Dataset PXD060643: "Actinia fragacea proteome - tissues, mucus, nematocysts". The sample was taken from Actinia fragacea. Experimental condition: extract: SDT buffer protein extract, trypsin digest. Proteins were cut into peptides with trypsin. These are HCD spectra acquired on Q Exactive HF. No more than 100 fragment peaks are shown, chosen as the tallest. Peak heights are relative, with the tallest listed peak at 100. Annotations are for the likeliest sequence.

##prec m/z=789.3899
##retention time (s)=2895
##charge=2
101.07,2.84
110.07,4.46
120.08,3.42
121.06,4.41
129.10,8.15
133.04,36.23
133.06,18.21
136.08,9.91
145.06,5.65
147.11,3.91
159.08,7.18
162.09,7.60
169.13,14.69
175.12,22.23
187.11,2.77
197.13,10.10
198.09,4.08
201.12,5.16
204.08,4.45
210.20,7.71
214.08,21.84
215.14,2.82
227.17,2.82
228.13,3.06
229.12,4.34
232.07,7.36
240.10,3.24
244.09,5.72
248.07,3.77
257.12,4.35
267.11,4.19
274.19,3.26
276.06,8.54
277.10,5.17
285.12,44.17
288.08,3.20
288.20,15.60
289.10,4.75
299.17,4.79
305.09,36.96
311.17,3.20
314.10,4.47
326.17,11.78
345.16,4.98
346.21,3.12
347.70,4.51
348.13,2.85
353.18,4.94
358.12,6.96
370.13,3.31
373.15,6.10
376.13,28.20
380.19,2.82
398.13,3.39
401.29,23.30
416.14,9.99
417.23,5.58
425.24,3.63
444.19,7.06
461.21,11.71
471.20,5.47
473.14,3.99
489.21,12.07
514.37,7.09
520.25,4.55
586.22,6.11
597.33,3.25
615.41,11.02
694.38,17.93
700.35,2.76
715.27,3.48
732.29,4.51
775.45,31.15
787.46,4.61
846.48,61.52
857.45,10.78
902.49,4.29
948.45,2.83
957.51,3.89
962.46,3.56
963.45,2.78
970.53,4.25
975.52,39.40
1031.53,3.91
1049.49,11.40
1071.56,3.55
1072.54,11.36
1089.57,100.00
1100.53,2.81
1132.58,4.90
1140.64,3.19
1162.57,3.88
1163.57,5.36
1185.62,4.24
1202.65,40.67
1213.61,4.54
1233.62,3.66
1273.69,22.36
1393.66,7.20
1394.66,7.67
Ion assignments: y1 = 175.12; y2 = 288.20; y3 = 401.29; y4 = 514.37; y5 = 615.41; y6 = 775.45; y7 = 846.48; y8 = 975.52; y9 = 1089.57; y10 = 1202.65; y11 = 1273.69; b2 = 145.06; b3 = 305.09; b4 = 376.13; b5 = 489.21; b7 = 732.29; y8-18 = 957.51; y9-18 = 1071.56; y9-17 = 1072.54; y10-17 = 1185.62; b4-18 = 358.12; b5-18 = 471.20; b6-17 = 586.22; b7-17 = 715.27; a3 = 277.10; a4 = 348.13; a5 = 461.21; int. TI-18 = 197.13; int. C[Carbamidomethyl]A-28 = 204.08; int. TI = 215.14; int. II = 227.17; int. LN = 228.13; int. C[Carbamidomethyl]A = 232.07; int. NE = 244.09; int. GC[Carbamidomethyl]A = 289.10; int. ALN = 299.17; int. C[Carbamidomethyl]AL = 345.16; imm. C(cam) = 133.04
Best candidate: SGC[Carbamidomethyl]ALNEAC[Carbamidomethyl]TIIIR (0.99)
Modified residues: carbamidomethylation on C3 and carbamidomethylation on C9
Calculated monoisotopic mass: 1576.7701 Da
Mass error: -3.1 ppm
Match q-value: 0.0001
Measured neutral mass: 1576.765 Da
Termini: one end was not made by the enzyme